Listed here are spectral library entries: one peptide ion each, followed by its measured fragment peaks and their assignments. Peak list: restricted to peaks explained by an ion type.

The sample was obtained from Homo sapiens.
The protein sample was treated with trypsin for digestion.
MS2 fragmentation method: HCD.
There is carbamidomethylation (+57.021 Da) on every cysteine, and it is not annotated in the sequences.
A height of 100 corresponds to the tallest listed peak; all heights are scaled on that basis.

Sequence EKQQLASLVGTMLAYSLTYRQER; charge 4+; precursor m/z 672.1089
136.077 4 imm. Y
175.120 5 y1
240.135 4 b2-H2O
526.781 4 y8++
608.310 20 y9++
680.372 3 b6-H2O
765.893 19 y12++
785.418 9 b7
816.416 18 y13++
835.922 19 y14-H2O++
836.422 22 y14-NH3++
844.927 100 y14++
880.493 8 b8-H2O
885.457 14 y15-H2O++
894.461 30 y15++
898.499 12 b8
985.517 5 y17-H2O++
994.522 8 y17++
1035.527 3 y8-NH3
1198.603 3 y9-NH3
P(correct): 0.99

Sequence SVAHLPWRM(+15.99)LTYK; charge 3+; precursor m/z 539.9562
110.071 23 imm. H
129.102 32 y1-H2O
130.086 23 y1-NH3
136.076 44 imm. Y
147.113 39 y1
159.113 100 a2
187.108 31 b2
209.104 35 int(AH)
223.156 13 int(HL-CO)
251.150 17 int(HL)
322.188 22 int(AHL)
395.206 11 b4
510.944 17 y12+++
518.622 19 p-CH4SO+++
518.960 21 p-CH4SO+++ iso1
524.304 11 y4
555.789 21 y8++
604.333 12 b10++
612.342 13 y9++
654.858 11 b11++
680.870 11 y10++
681.374 12 y10++ iso1
716.384 43 y11++
1110.576 17 y8
P(correct): 0.99